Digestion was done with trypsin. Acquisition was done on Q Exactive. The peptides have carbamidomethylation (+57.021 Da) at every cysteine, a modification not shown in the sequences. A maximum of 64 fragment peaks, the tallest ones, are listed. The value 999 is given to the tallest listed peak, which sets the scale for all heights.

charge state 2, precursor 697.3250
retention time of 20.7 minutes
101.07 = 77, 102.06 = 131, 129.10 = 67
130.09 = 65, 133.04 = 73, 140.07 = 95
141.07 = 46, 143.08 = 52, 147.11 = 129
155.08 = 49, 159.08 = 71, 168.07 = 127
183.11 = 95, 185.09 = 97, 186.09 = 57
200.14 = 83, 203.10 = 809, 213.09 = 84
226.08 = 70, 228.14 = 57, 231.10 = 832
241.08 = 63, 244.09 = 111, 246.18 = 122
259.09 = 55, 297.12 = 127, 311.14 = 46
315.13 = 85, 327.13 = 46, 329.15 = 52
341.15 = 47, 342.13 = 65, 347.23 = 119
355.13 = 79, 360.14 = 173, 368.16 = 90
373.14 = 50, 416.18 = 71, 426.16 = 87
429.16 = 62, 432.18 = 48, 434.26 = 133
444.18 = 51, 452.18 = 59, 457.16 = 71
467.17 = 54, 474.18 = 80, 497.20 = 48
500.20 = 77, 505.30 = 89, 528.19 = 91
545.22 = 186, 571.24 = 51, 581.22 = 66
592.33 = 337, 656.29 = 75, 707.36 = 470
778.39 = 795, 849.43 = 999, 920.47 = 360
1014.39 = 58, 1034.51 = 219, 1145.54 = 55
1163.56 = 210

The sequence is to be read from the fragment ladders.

The precursor has m/z 697.3250 and charge 2+, which gives a neutral mass of 1392.635 Da.

y ladder, read from the C-terminal end, beginning with water plus a proton (19.018):
y1 147.11: +128.09 = K
y2 246.18: +99.07 = V
y3 347.23: +101.05 = T
y4 434.26: +87.03 = S
y5 505.30: +71.04 = A
y6 592.33: +87.03 = S
y7 707.36: +115.03 = D
y8 778.39: +71.03 = A
y9 849.43: +71.04 = A
y10 920.47: +71.04 = A
y11 1034.51: +114.04 = N
y12 1163.56: +129.05 = E
From the last y ion up to MH+: 230.08 = a gap (could be E + T, in either order)

b ions in order from the N-terminus, measured from a proton (1.007):
b2 231.10: +230.09 = a gap (could be E + T, or M + V, in either order)
b3 360.14: +129.04 = E
b4 474.18: +114.04 = N
b5 545.22: +71.04 = A

Putting the steps together: [230.09 Da]ENAAADSASTVK. This is not a full sequence.

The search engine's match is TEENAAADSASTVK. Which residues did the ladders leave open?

TE accounts for the 230.09 gap (calc. 230.090).
Whole peptide: calculated 1392.637 Da, measured 1392.635.

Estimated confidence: very strong
Identified fragments:
102.06 → Imm-E
129.10 → y1-H2O+
130.09 → y1-NH3+
141.07 → int. SA-H2O
143.08 → int. AA
147.11 → y1+
159.08 → int. SA
186.09 → int. NA
203.10 → a2+
213.09 → b2-H2O+
226.08 → int. EN-H2O
231.10 → b2+
241.08 → int. EE-H2O
244.09 → int. EN
246.18 → y2+
259.09 → int. EE
297.12 → int. ENA-H2O
315.13 → int. ENA
329.15 → int. AAAD
342.13 → b3-H2O+
347.23 → y3+
355.13 → int. EEN-H2O
360.14 → b3+
373.14 → int. EEN
434.26 → y4+
444.18 → int. EENA
457.16 → b4-NH3+
474.18 → b4+
505.30 → y5+
528.19 → b5-NH3+
545.22 → b5+
592.33 → y6+
707.36 → y7+
778.39 → y8+
849.43 → y9+
920.47 → y10+
1034.51 → y11+
1145.54 → y12-H2O+
1163.56 → y12+